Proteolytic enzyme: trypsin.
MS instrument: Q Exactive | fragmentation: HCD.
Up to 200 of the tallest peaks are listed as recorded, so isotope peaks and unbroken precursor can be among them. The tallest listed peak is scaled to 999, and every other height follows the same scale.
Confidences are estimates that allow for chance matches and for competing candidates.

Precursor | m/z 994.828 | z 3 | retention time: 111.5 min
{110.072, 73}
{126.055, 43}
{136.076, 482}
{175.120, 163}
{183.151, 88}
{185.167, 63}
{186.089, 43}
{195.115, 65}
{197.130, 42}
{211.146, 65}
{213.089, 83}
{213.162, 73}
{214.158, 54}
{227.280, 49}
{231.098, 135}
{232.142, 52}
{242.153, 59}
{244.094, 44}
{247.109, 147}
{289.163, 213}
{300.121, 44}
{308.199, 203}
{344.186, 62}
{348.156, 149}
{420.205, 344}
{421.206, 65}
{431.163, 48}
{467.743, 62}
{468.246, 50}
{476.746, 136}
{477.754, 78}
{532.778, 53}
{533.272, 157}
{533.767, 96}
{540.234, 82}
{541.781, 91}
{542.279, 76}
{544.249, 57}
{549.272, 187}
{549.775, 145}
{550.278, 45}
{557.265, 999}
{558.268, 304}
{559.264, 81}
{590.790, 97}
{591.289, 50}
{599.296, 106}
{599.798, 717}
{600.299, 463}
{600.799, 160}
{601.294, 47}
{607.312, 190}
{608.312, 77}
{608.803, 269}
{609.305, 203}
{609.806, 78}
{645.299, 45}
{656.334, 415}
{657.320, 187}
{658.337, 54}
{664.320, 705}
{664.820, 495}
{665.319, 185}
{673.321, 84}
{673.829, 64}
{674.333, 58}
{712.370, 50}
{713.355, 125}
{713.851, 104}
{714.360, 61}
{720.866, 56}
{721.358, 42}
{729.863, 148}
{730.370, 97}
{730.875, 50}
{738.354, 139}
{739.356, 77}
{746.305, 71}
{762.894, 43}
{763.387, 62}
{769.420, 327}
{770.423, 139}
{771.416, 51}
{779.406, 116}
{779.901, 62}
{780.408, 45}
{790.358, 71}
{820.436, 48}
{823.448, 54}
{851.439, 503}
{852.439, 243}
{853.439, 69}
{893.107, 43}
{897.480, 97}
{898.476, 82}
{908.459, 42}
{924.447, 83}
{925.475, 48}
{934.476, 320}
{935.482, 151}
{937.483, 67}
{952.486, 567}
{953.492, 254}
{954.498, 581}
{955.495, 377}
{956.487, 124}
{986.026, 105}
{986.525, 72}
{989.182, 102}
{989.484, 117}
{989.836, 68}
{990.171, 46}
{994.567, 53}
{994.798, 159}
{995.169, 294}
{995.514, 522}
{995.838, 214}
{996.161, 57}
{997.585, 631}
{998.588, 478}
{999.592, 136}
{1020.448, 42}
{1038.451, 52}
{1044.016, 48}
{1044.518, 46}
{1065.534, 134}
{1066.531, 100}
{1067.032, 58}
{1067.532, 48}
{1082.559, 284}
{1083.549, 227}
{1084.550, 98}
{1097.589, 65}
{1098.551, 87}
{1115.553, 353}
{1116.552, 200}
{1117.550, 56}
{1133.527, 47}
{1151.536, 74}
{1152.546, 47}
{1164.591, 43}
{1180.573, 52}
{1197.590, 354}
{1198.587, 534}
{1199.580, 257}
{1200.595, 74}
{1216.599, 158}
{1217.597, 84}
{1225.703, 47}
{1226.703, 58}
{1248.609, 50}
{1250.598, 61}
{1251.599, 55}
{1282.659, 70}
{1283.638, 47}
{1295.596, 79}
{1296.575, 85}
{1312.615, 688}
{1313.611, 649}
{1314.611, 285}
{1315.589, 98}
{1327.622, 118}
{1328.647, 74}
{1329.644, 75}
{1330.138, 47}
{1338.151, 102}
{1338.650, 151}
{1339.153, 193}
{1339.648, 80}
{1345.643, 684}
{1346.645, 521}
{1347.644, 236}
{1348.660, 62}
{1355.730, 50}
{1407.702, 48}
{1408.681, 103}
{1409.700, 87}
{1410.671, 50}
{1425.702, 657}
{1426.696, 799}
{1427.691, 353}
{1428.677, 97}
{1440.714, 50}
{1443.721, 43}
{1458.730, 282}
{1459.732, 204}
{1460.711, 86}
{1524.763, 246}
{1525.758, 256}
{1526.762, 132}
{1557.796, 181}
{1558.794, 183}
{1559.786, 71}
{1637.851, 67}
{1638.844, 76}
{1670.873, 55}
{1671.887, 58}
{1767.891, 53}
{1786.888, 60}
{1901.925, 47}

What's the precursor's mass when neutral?
It comes to 2981.462 Da, via (m/z − 1.00728) × 3.

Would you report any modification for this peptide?
Negative.

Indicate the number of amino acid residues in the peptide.
Residues: 26.

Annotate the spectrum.
175.120: y1
289.163: y2
420.205: y3
557.265: y4
656.334: y5
769.420: y6
897.480: y7
954.498: y8
1082.559: y9
541.781: y9^2
1197.590: y10
599.296: y10^2
1312.615: y11
1425.702: y12
713.355: y12^2
1524.763: y13
762.894: y13^2
1637.851: y14
934.476: y16^2
1338.151: y23^2
195.115: b2
308.199: b3
607.312: b6
738.354: b7
851.439: b8
952.486: b9
1115.553: b10
1216.599: b11
1345.643: b12
1458.730: b13
1557.796: b14
1670.873: b15
540.234: y4-NH3
1065.534: y9-NH3
533.272: y9-NH3^2
590.790: y10-NH3^2
1295.596: y11-NH3
1408.681: y12-NH3
925.475: y16-H2O^2
1329.644: y23-NH3^2
1198.587: b11-H2O
1327.622: b12-H2O
1440.714: b13-H2O
1767.891: b16-H2O
823.448: a8
183.151: int. PL-CO
185.167: int. LV-CO
186.089: int. QG
211.146: int. PL
213.089: int. TE-H2O
213.162: int. LV
214.158: int. QL-CO
231.098: int. TE
242.153: int. QL
244.094: int. DQ
300.121: int. PSD
344.186: int. TEL
431.163: int. PSDM
544.249: int. PSDML
645.299: int. PSDMLT
110.072: immonium H
136.076: immonium Y
421.206: y3+i
542.279: y9^2+i
558.268: y4+i
591.289: y10-NH3^2+i
608.312: b6+i
713.851: y12^2+i
739.356: b7+i
770.423: y6+i
852.439: b8+i
853.439: b8+2i
898.476: y7+i
953.492: b9+i
955.495: y8+i
1066.531: y9-NH3+i
1067.532: y9-NH3+2i
1116.552: b10+i
1117.550: b10+2i
1199.580: b11-H2O+i
1217.597: b11+i
1313.611: y11+i
1314.611: y11+2i
1330.138: y23-NH3^2+i
1338.650: y23^2+i
1339.153: y23^2+2i
1339.648: y23^2+3i
1346.645: b12+i
1347.644: b12+2i
1426.696: y12+i
1427.691: y12+2i
1459.732: b13+i
1525.758: y13+i
1526.762: y13+2i
1558.794: b14+i
1559.786: b14+2i
1638.844: y14+i
1671.887: b15+i

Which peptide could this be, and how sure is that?
PPLPSDMLTYTELVLDDQGQLVHMNR
P(correct): 0.99

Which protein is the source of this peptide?
Acetyl-CoA carboxylase 1 (ACACA, Q13085), residues 1625 to 1650.

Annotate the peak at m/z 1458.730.
The peak at m/z 1458.730 is assigned to b13, which represents the first 13 residues (PPLPSDMLTYTEL), charge 1+.

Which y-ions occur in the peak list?
y1, y2, y3, y4, y5, y6, y7, y8, y9, y10, y11, y12, y13, y14, y16 and y23.